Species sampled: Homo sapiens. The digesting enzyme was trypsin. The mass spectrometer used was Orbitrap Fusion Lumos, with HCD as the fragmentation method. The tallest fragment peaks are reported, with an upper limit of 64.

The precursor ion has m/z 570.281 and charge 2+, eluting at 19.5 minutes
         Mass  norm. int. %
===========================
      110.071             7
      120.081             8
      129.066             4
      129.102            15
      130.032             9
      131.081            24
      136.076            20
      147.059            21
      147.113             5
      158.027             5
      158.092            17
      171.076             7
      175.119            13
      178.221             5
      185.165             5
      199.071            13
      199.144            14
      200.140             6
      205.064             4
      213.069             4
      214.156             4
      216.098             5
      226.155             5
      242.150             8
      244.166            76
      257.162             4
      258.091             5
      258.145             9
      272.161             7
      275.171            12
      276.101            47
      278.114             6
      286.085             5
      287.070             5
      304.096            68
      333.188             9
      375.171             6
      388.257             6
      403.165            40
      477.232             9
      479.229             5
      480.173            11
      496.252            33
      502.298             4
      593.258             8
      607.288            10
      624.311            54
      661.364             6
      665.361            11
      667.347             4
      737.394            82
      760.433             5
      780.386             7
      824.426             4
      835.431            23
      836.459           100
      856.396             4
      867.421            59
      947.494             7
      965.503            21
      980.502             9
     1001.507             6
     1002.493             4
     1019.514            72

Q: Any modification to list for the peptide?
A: Yes - propionamide on C1.

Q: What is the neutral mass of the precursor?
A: 1138.547 Da, from (m/z − 1.00728) × 2.

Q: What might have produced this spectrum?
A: {"C[Propionamide]EVLQYSAR": "90%"}

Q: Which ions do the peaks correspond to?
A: 136.08 (immonium Y); 147.06 (a1); 158.09 (y1-NH3); 175.12 (y1); 214.16 (LQ-CO internal); 242.15 (LQ internal); 276.10 (a2); 286.09 (b2-H2O); 304.10 (b2); 333.19 (y3); 375.17 (a3); 403.17 (b3); 479.23 (y4-NH3); 496.25 (y4); 607.29 (y5-NH3); 624.31 (y5); 737.39 (y6); 836.46 (y7); 947.49 (y8-H2O); 965.50 (y8)

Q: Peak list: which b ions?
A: b2 and b3.

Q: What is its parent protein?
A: NADH dehydrogenase [ubiquinone] 1 alpha subcomplex subunit 10, mitochondrial (NDUFA10, O95299), residues 253 to 261.

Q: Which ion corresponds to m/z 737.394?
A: The peak at m/z 737.394 is y6: the last 6 residues (LQYSAR), charge 1+.